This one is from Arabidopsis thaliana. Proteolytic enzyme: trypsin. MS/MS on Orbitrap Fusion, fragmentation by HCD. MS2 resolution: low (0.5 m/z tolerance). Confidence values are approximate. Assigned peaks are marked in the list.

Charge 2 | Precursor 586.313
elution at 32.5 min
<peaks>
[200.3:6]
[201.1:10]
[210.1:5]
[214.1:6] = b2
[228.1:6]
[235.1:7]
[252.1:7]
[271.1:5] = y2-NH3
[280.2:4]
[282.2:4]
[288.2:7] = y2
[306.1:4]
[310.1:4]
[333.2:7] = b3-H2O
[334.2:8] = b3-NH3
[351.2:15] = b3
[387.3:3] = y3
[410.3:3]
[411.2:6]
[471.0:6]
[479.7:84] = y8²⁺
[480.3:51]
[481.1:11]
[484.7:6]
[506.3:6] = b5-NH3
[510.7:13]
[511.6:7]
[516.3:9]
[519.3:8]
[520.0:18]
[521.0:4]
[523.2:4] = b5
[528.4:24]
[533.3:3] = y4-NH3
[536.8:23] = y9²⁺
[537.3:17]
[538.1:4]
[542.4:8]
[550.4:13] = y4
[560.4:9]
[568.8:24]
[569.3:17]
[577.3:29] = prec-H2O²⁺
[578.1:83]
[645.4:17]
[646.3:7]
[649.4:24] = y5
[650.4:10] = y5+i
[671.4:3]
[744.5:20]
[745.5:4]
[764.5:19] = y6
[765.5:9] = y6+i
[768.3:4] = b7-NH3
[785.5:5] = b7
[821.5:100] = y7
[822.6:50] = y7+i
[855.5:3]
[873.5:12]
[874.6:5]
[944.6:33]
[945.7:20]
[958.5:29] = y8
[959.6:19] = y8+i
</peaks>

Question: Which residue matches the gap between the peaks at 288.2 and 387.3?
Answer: The residue matching the gap of 99.1 is valine (V), residue mass 99.1.

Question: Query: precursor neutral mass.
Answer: Taking the proton mass 1.00728 off the m/z and then multiplying by 2 gives 1170.611 Da.

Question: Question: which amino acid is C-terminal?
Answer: Arginine, i.e. R.

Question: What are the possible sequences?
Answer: VNHGDVYVIR - very strong

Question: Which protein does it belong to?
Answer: ENHANCED DISEASE RESISTANCE protein (DUF1336) (At5g35180, F4JYC1), residues 124 to 133 (shared; other genes: 2).